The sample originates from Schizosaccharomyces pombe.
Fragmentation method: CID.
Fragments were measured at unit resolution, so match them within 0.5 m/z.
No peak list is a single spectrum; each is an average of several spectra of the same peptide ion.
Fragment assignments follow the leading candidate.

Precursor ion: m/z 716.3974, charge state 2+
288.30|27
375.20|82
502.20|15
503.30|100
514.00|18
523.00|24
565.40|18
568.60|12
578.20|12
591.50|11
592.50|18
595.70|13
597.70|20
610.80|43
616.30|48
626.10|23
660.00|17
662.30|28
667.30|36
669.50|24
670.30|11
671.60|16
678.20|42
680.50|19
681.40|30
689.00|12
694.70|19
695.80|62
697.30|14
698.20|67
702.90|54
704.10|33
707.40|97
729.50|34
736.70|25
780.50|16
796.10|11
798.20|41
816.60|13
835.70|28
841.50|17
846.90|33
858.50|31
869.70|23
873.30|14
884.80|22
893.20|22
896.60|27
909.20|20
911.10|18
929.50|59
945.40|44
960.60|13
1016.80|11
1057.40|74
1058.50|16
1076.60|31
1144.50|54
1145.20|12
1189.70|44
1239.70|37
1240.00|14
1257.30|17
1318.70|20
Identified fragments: 288.30 y2; 375.20 y3; 503.30 y4; 616.30 y5; 729.50 y6; 858.50 y7; 945.40 y8; 1076.60 y9; 1189.70 y10; 1318.70 y11; 660.00 y11^2; 929.50 b8; 1057.40 b9; 1144.50 b10; 841.50 y7-NH3; 1239.70 b11-H2O; 707.40 precursor-H2O^2; 1058.50 b9 13C
Suggested sequence: IELMSELLQSIR
Estimated probability: 99%
Mods: none | Calculated monoisotopic mass: 1430.7803 Da | Protein match: ATP-binding cassette transporter abc4 (abc4, Q9P7V2) | Species: Schizosaccharomyces pombe | Stretches of unproven order: I11-R12